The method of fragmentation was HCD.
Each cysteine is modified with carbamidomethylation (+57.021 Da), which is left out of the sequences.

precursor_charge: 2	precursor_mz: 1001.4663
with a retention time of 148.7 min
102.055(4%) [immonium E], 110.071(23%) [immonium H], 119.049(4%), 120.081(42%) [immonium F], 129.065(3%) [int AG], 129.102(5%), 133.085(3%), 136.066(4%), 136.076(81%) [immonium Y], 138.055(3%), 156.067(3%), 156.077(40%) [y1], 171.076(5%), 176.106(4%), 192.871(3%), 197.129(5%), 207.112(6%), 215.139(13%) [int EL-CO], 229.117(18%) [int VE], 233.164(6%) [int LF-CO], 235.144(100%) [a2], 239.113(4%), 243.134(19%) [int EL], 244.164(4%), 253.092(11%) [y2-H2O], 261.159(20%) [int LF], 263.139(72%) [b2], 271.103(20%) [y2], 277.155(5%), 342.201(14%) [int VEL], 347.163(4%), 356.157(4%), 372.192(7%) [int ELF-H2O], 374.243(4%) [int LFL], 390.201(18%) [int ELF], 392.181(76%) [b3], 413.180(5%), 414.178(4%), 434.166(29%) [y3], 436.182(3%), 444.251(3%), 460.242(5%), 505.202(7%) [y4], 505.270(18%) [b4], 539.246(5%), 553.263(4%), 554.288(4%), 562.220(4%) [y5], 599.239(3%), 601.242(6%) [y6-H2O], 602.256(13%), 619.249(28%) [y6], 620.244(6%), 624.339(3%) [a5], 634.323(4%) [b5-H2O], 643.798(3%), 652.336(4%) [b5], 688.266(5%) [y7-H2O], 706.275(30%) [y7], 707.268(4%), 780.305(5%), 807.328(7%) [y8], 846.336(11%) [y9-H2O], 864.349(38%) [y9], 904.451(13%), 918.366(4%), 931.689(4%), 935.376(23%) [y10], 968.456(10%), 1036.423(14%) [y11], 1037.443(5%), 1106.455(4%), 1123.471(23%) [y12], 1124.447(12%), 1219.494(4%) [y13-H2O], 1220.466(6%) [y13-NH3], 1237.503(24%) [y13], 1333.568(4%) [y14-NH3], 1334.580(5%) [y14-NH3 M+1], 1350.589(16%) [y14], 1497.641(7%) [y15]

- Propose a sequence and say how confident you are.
  - YVELFLNSTAGTSGGAYDH (0.99)

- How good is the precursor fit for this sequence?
  The error is +3.2 ppm relative to the theoretical m/z of 1001.4631.

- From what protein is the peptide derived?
  Heterogeneous nuclear ribonucleoprotein H2 (HNRNPH2, P55795), residues 356 to 374.

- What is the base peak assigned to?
  The peak at m/z 235.144 is assigned to a2, which represents the first 2 residues (YV), charge 1+, minus CO.